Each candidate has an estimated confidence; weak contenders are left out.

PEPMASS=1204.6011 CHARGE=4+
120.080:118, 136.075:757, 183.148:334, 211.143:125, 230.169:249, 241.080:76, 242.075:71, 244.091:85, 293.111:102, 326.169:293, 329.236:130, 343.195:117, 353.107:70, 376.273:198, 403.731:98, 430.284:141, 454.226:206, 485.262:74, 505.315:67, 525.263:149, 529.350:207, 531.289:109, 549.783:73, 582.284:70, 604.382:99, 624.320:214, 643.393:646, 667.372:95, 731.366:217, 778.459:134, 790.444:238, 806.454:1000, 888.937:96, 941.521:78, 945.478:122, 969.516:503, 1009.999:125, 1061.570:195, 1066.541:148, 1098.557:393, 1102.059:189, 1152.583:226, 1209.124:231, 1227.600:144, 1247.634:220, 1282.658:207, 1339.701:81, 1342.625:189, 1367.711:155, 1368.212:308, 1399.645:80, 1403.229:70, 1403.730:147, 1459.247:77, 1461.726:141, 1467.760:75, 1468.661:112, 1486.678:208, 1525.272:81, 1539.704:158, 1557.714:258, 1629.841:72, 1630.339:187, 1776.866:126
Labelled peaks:
mz,ion
376.273,y1 +K(tmt)
505.315,y2 +E
604.382,y3 +V
790.444,y5 +GE
1061.570,y7 +RD
531.289,y7 2+
1247.634,y9 +AD
624.320,y9 2+
1461.726,y11 +VD
731.366,y11 2+
1776.866,y14 +SLD
888.937,y14 2+
945.478,y15 2+ +I
1009.999,y16 2+ +E
1066.541,y17 2+ +I
1102.059,y18 2+ +A
1152.583,y19 2+ +T
1209.124,y20 2+ +L
1282.658,y21 2+ +F
1367.711,y23 2+ +GL
1403.229,y24 2+ +A
1629.841,y28 2+
329.236,b1 +(tmt)-V
430.284,b2 +T
529.350,b3 +V
643.393,b4 +N
806.454,b5 +Y
969.516,b6 +Y
1098.557,b7 +E
1227.600,b8 +E
1342.625,b9 +D
1399.645,b10 +G
1486.678,b11 +S
1557.714,b12 +A
1468.661,b11-H2O
1539.704,b12-H2O
778.459,a5
941.521,a6
183.148,PI-CO internal
211.143,PI internal
244.091,DQ internal
293.111,YE internal
326.169,PID internal
454.226,PIDQ internal
525.263,PIDQA internal
582.284,PIDQAG internal
120.080,immonium F
136.075,immonium Y
230.169,tag ion
1368.212,y23 2+ iso1
1403.730,y24 2+ iso1
1630.339,y28 2+ iso1
Best candidate: (tmt)-VTVNYYEEDGSAPIDQAGLFLTAIEISLDVDADRDGEVEK(tmt) [99%]
Modifications: a TMT 6/10/11-plex tag on the N-terminus and a TMT 6/10/11-plex tag on K40 | Theoretical neutral mass: 4814.4068 Da | Error: -6.5 ppm | Backbone bonds with an ion: 29 of 39 | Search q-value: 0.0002 | Observed mass: 4814.375 Da | Residues the ladder does not order: P13-Q16, G18-L19, S27-D29, V30-D31, A32-D33, R34-D35, G36-E37

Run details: Proteins were digested with trypsin. Tandem mass spectra were obtained by HCD.